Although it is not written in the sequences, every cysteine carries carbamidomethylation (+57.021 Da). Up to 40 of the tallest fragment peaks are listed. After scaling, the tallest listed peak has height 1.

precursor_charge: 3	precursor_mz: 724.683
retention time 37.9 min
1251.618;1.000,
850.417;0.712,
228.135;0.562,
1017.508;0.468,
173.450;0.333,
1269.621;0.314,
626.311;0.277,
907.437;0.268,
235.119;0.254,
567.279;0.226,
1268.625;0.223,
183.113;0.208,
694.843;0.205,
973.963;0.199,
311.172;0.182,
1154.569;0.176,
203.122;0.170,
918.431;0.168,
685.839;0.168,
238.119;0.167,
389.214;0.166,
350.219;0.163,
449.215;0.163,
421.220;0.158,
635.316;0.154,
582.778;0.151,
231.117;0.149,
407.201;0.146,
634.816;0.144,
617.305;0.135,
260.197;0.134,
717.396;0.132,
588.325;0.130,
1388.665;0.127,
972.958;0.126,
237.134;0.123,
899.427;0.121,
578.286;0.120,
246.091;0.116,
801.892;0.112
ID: GAVMNPVDHPHGGGEGKNSVGR (prob. 0.90)
Modifications: none
Chemical formula: C89H142N32O30S
Calculated monoisotopic mass: 2171.0290 Da
Explained intensity: 59%
Cleavages seen: 9 of 21
Protein: Large ribosomal subunit protein uL2 (rplB, Q8RIF8)
Measured neutral mass: 2171.027 Da
Order taken from the database: G1-V3, V7-D8, G12-E15, G16-R22
Fragment assignments: 717.396 (y7) | 1017.508 (y11) | 1154.569 (y12) | 1251.618 (y13) | 626.311 (y13^2) | 694.843 (y14^2) | 801.892 (y16^2) | 850.417 (y17^2) | 907.437 (y18^2) | 972.958 (y19^2) | 228.135 (b3) | 617.305 (y13-H2O^2) | 685.839 (y14-H2O^2) | 203.122 (internal VM-CO) | 231.117 (internal VM) | 235.119 (internal HP) | 246.091 (internal MN) | 311.172 (internal NPV) | 449.215 (internal PVDH)

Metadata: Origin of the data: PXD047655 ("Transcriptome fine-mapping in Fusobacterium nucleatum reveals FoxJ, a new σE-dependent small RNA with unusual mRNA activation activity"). The sample analysed here came from Fusobacterium nucleatum subsp. nucleatum ATCC 23726. Sample conditions: strain: ATCC 23726; material: cells; genome: NZ_CP028109.1. Protease for the digest: trypsin. Which instrument and fragmentation? Orbitrap Fusion and HCD.